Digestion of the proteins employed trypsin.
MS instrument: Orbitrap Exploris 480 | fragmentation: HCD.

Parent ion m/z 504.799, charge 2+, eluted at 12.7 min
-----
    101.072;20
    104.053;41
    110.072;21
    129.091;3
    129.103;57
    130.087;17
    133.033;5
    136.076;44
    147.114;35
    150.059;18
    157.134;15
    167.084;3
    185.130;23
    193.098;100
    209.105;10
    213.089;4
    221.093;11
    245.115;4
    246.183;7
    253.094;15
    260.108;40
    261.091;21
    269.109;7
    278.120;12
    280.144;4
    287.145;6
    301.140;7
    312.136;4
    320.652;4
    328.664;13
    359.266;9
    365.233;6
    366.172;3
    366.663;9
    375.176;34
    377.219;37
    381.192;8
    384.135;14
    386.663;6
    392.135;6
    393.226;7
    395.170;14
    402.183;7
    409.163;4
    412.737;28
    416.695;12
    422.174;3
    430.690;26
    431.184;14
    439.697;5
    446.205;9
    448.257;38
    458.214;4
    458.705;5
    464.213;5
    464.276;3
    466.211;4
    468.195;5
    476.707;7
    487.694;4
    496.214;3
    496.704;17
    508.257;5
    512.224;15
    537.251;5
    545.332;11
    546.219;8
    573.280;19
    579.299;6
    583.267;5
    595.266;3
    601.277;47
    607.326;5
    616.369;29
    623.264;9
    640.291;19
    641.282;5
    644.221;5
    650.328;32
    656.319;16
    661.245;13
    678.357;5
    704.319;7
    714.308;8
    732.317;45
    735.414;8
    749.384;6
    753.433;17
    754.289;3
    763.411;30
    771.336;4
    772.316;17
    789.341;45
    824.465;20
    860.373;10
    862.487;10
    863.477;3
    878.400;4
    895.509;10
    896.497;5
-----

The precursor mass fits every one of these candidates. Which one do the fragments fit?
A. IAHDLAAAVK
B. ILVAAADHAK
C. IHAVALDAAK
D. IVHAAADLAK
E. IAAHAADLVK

Best fit: E
Matches among the b and y ions: 9 for A, 4 for B, 4 for C, 5 for D and 16 for E.

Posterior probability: 0.99
Assignments: 129.103 [y1-H2O]; 448.257 [y9++]; 377.219 [y7++]; 147.114 [y1]; 650.328 [b7]; 763.411 [b8]; 616.369 [y6]; 412.737 [y8++]; 185.130 [b2]; 110.072 [immonium H]; 824.465 [y8]; 753.433 [y7]; 130.087 [y1-NH3]; 157.134 [a2]; 395.170 [int HAAD]; 545.332 [y5]; 862.487 [b9]; 895.509 [y9]; 359.266 [y3]; 735.414 [y7-H2O]; 393.226 [b4]; 246.183 [y2]; 365.233 [a4]; 280.144 [int AAH]